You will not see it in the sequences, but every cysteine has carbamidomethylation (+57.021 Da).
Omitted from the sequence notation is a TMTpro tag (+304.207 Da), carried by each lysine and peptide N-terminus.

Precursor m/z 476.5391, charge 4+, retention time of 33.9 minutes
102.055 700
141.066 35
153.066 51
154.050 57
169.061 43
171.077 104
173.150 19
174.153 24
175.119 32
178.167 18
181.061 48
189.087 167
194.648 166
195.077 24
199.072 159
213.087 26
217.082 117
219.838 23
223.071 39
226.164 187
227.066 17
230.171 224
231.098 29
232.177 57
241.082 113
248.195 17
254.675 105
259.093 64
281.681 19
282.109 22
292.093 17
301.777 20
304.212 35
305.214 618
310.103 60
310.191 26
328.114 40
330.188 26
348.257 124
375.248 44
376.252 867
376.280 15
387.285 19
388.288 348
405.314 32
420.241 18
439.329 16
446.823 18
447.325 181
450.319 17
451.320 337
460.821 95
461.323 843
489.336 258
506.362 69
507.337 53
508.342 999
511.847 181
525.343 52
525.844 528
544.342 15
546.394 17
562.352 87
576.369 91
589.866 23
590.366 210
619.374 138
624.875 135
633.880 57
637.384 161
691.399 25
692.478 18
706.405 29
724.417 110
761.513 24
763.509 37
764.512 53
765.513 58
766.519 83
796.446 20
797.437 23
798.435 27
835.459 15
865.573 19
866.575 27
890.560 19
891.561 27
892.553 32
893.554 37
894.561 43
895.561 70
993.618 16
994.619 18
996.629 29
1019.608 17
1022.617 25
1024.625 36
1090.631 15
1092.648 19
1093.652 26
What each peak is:
102.055 → imm E
189.087 → int ES-28
199.072 → int ES-18
217.082 → int ES
226.164 → y1^2
231.098 → int EE-28
241.082 → int EE-18
254.675 → y2^2
259.093 → int EE
305.214 → cleaved tag
310.191 → y3-18^2
348.257 → a1
376.252 → b1
451.320 → y1
461.323 → b3^2
489.336 → b2
508.342 → y2
525.844 → b4^2
544.342 → int KE-18
546.394 → int IK
562.352 → int KE
590.366 → b5^2
619.374 → y3-18
624.875 → b6-18^2
633.880 → b6^2
637.384 → y3
691.399 → int KEE
706.405 → y4-18
724.417 → y4
Shortlist:
- AIKEESEGK: very high, 99%
Precursor error: +1.5 ppm

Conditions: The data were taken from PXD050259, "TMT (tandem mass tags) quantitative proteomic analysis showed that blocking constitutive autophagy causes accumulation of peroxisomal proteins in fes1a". The specimen is from Arabidopsis thaliana. Conditions of this sample: material: seedlings; medium: MS solid medium. Protease: trypsin. For these measurements the instrument was Q Exactive HF and fragmentation was done by HCD.